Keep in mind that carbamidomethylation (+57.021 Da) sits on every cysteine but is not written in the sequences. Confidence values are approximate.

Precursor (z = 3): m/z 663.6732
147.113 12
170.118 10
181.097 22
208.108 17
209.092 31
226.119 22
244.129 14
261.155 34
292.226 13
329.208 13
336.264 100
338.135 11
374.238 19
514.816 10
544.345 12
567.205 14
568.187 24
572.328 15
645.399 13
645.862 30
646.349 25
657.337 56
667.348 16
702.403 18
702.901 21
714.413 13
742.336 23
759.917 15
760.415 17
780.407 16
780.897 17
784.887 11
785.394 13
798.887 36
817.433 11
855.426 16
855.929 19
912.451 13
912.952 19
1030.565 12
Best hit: QPEDDLFDRLNTGILNK selected as M+1
Match confidence: strong, 90%
Monoisotopic mass: 1987.0011 Da; Cleavages seen: 12 of 16; Species: Homo sapiens; Observed mass: 1987.998 Da (M+1 peak); Order not shown by the fragments: Q1-P2, R9-N11, G13-I14
Fragment matches:
147.113 12 y1
170.118 10 ?
181.097 22 ?
208.108 17 b2-H2O
209.092 31 b2-NH3
226.119 22 b2
244.129 14 y2-NH3
261.155 34 y2
292.226 13 ?
329.208 13 ?
336.264 100 ?
338.135 11 b3-NH3
374.238 19 y3
514.816 10 y9^2
544.345 12 y5
567.205 14 b5-H2O
568.187 24 b5-NH3
572.328 15 y10^2
645.399 13 y6
645.862 30 y11^2
646.349 25 ?
657.337 56 parent-H2O^3
667.348 16 ?
702.403 18 y12^2
702.901 21 y12^2 isotope
714.413 13 ?
742.336 23 ?
759.917 15 y13^2
760.415 17 y13^2 isotope
780.407 16 ?
780.897 17 ?
784.887 11 ?
785.394 13 ?
798.887 36 b14-H2O^2
817.433 11 y14^2
855.426 16 b15-H2O^2
855.929 19 b15-H2O^2 isotope
912.451 13 b16-H2O^2
912.952 19 b16-H2O^2 isotope
1030.565 12 ?

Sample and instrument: The sample is from Homo sapiens. The sample: strain: U2OS; treatment: untreated; time: 0 h; extract: His10-SUMO-2 conjugate purification (denaturing). Digestion enzyme: trypsin. Fragmentation was done with HCD.